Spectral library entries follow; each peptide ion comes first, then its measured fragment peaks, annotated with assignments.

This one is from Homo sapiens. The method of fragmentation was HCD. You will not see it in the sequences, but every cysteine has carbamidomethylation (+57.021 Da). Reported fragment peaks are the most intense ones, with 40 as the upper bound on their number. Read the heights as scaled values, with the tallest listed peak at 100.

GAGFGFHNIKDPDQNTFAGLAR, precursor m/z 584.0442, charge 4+
110.072   4 "immonium H"
120.082   40 "immonium F"
129.067   14 "b2+"
142.123   7
175.120   12 "y1+"
177.103   6
186.088   6 "b3+"
187.145   11
213.088   4 "internal DP"
215.140   13
246.157   6 "y2+"
294.144   10
305.162   11
359.242   4 "y3+"
361.184   4
416.263   59 "y4+"
466.207   4
487.301   100 "y5+"
506.563   4
587.281   31
634.370   57 "y6+"
678.822   5 "b13++"
688.330   8
701.301   5
729.699   6
730.030   9
735.426   8
735.702   8 "y20+++"
735.845   4
736.363   7
742.852   5 "b14++"
743.355   6 "b14++ M+1"
768.349   12
777.856   4
799.875   6 "b15++"
800.375   6 "b15++ M+1"
835.396   5
841.393   8 "b16-H2O++"
850.405   6 "b16++"
901.436   5 "b9+"
Assignment confidence: 99%